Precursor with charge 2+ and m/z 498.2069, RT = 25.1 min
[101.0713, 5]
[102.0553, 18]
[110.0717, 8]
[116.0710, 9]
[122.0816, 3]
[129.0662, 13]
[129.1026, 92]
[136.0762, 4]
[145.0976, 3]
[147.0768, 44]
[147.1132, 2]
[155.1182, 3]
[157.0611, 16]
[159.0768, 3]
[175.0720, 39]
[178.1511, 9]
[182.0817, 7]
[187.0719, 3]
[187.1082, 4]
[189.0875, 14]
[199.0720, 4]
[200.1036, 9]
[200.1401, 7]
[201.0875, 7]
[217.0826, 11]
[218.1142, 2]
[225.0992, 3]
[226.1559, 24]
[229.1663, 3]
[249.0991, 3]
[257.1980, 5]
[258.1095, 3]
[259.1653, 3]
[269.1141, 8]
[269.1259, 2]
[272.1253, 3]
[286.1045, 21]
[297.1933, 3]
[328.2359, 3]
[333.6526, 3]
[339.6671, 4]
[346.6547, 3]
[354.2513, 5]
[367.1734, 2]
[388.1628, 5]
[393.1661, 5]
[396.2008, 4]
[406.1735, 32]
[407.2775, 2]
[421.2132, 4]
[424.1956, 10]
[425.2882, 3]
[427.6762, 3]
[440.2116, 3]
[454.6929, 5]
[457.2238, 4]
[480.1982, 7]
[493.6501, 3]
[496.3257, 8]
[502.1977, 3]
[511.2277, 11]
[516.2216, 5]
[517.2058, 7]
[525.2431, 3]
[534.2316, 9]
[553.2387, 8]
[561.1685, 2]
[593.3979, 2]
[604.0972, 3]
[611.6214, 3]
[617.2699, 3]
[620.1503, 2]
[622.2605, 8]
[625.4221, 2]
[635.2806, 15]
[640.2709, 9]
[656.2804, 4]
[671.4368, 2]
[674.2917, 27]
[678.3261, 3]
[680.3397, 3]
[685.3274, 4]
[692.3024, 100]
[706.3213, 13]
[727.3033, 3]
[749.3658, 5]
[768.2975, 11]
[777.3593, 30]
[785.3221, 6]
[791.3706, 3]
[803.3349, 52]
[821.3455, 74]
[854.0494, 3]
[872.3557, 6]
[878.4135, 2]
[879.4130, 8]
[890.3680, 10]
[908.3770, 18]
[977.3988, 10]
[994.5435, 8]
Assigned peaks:
182.0817: y1 +Y
269.1141: y2 +S
406.1735: y3 +H
534.2316: y4 +Q
635.2806: y5 +T
692.3024: y6 +G
346.6547: y6++
821.3455: y7 +E
908.3770: y8 +S
454.6929: y8++
175.0720: b2 +SS
727.3033: b7
388.1628: y3-H2O
516.2216: y4-H2O
517.2058: y4-NH3
617.2699: y5-H2O
674.2917: y6-H2O
803.3349: y7-H2O
890.3680: y8-H2O
157.0611: b2-H2O
286.1045: b3-H2O
147.0768: a2
159.0768: internal GT
187.0719: internal EG
189.0875: internal SE-CO
199.0720: internal SE-H2O
217.0826: internal SE
225.0992: internal HS
367.1734: internal TQH
424.1956: internal GTQH
101.0713: immonium Q
102.0553: immonium E
110.0717: immonium H
136.0762: immonium Y
Top hit: SSEGTQHSY
Estimated confidence: 99%
Formula: C40H58N12O18
Matched intensity: 56%
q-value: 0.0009

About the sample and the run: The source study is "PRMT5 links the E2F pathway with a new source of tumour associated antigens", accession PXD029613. Taxon: Homo sapiens. Sample conditions: strain: HCT116; material: colon cancer cells. Data were acquired on peptides that had not been treated with a protease. Instrument | Orbitrap Fusion Lumos.